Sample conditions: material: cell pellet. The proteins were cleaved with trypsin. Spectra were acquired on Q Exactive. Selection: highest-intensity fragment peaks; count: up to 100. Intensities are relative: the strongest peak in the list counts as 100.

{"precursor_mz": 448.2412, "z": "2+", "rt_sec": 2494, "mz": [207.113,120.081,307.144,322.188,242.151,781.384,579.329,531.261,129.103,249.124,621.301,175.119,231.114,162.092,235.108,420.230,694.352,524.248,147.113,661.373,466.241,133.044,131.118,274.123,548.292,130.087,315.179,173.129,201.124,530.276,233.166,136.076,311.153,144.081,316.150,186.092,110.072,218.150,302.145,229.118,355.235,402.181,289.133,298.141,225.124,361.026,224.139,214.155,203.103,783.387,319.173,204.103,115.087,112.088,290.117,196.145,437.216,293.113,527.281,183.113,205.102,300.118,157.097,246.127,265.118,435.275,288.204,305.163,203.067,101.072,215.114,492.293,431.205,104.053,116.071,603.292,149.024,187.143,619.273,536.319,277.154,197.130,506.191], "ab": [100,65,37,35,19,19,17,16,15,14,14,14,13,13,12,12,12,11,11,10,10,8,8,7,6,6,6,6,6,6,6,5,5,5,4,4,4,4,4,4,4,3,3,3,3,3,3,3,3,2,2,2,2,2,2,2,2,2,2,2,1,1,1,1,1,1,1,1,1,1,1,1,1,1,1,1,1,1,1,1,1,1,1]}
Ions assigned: y1 +K 147.113 | y2 +C[+57.0215] 307.144 | y3 +L 420.230 | y4 +Q 548.292 | y5 +I 661.373 | b2 +SF 235.108 | y1-H2O 129.103 | y1-NH3 130.087 | y2-H2O 289.133 | y2-NH3 290.117 | y4-H2O 530.276 | y4-NH3 531.261 | a2 207.113 | int IQ-CO 214.155 | int IQ 242.151 | int LC[+57.0215]-CO 246.127 | int LC[+57.0215] 274.123 | int IQL 355.235 | int QLC[+57.0215] 402.181 | Q immonium 101.072 | F immonium 120.081 | C(cam) immonium 133.044
Candidate sequences:
1) SFIQLC[+57.0215]K [99%]
Modified residues: carbamidomethylation on C6; Precursor error: +5.0 ppm; Bond coverage: 5 of 6; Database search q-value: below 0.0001; Measured neutral mass: 894.468 Da; Order not shown by the fragments: S1-F2
Probably co-isolated: ISDIFSGR/2 at m/z 447.74, with y1 175.119 | b2 201.124 | b3 316.150 | y3 319.173 | y4 466.241 | y5 579.329 | y6 694.352 | y7 781.384